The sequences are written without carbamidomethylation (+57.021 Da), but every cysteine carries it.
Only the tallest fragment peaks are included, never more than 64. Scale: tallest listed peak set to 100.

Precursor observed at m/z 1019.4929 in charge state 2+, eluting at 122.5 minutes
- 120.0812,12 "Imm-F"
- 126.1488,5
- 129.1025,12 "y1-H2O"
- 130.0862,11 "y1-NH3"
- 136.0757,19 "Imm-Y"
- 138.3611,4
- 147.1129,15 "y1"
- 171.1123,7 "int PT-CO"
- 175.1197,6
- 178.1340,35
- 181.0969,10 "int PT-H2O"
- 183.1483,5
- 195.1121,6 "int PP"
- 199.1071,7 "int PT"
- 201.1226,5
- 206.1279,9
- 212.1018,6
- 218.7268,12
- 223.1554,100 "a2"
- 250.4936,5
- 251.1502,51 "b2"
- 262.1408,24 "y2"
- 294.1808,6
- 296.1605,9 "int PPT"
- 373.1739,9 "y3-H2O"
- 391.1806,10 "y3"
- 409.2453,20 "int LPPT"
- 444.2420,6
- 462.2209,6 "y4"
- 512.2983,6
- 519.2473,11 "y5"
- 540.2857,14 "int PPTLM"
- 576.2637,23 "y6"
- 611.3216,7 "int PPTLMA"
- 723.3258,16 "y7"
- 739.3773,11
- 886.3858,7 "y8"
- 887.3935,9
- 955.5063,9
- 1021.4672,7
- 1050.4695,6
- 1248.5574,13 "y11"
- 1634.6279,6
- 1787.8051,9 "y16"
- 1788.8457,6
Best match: HLPPTLMAQYYFGGAEDK [99%]
Chemical formula: C94H136N22O27S
Error: +2.3 ppm
Explained intensity: 72%
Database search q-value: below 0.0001
Order not shown by the fragments: H1-L2, P3-M7, A8-Y10

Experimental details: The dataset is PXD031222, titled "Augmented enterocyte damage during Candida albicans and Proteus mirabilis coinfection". Organisms in this study: Candida albicans and Proteus mirabilis HI4320. Sample conditions: strain: HI4320; medium: KBM cell culture medium; treatment: none (unconditioned medium); time: 5 h. The protein sample was treated with trypsin for digestion. Instrument for these spectra: Q Exactive HF.